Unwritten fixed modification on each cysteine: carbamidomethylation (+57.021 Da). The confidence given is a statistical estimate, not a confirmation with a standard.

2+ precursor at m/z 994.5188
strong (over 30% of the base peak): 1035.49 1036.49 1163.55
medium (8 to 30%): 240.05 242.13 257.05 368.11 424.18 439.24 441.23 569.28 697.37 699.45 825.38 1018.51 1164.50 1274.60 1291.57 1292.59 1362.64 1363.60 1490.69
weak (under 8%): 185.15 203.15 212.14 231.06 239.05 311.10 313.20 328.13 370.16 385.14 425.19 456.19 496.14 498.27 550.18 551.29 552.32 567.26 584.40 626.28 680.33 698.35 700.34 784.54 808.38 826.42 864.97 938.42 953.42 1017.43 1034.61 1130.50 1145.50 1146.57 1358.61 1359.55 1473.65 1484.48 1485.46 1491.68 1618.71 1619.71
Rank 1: LQQQQAQQPLQQQQQR[+10.0083] (confidence 99%)
Calculated monoisotopic mass: 1987.0223 Da
Mass error: +0.4 ppm
Intensity explained: 65%
Source protein: Integrator complex subunit 7 (INTS7, Q9NVH2)
Identified fragments: y1 (185.15), b2 (242.13), y2 (313.20), b3 (370.16), y3-NH3 (424.18), y3 (441.23), b4 (498.27), y4-H2O (551.29), y4-NH3 (552.32), y4 (569.28), b5 (626.28), y5 or b6 (697.37), y6 or b7 (825.38), y7 (938.42), b8 (953.42), y8-NH3 (1018.51), y8 (1035.49), y8 M+1 (1036.49), y9 (1163.55), y9 M+1 (1164.50), b11-NH3 or y10-NH3 (1274.60), y10 or b11 (1291.57), y11 (1362.64), y11 M+1 (1363.60), y12-NH3 (1473.65), y12 (1490.69), y12 M+1 (1491.68), y13 (1618.71), y13 M+1 (1619.71)

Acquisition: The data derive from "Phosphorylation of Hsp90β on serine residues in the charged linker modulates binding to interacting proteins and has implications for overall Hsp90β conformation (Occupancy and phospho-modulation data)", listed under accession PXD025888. Organism(s): Homo sapiens. The peptides were measured on Orbitrap Fusion. Fragments were measured at unit resolution, so match them within 0.5 m/z.